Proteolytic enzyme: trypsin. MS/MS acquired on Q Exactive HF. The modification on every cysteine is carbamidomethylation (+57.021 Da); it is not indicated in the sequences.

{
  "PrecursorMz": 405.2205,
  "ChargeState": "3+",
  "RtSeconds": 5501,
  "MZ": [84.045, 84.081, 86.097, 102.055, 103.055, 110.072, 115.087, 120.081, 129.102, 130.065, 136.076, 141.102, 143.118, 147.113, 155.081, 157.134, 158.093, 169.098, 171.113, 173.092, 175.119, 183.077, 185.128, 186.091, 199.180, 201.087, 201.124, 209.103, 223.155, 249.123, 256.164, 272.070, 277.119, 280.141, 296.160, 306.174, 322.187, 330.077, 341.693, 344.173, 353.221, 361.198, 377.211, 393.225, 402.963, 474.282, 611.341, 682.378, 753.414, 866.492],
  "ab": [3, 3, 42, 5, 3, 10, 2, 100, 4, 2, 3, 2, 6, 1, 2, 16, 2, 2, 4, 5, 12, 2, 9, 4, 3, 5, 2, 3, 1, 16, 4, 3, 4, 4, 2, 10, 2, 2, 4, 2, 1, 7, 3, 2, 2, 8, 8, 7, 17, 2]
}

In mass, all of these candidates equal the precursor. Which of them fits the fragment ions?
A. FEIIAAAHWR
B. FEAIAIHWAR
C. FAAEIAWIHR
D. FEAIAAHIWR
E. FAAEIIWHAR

Result: D, FEAIAAHIWR. Compare the matched b and y ions: 3 for A, 7 for B, 5 for C, 11 for D and 3 for E.

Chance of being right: 0.99
Explained peaks:
* 175.119 = y(1)
* 361.198 = y(2)
* 474.282 = y(3)
* 611.341 = y(4)
* 306.174 = y(4)^2
* 682.378 = y(5)
* 341.693 = y(5)^2
* 753.414 = y(6)
* 377.211 = y(6)^2
* 866.492 = y(7)
* 277.119 = b(2)
* 158.093 = y(1)-NH3
* 344.173 = y(2)-NH3
* 249.123 = a(2)
* 157.134 = internal AI-CO
* 173.092 = internal EA-CO
* 183.077 = internal EA-H2O
* 185.128 = internal AI
* 201.087 = internal EA
* 209.103 = internal AH
* 256.164 = internal AIA
* 280.141 = internal AAH
* 322.187 = internal AHI
* 393.225 = internal IAAH
* 84.045 = imm(E-H2O)
* 86.097 = imm(L/I)
* 102.055 = imm(E)
* 110.072 = imm(H)
* 120.081 = imm(F)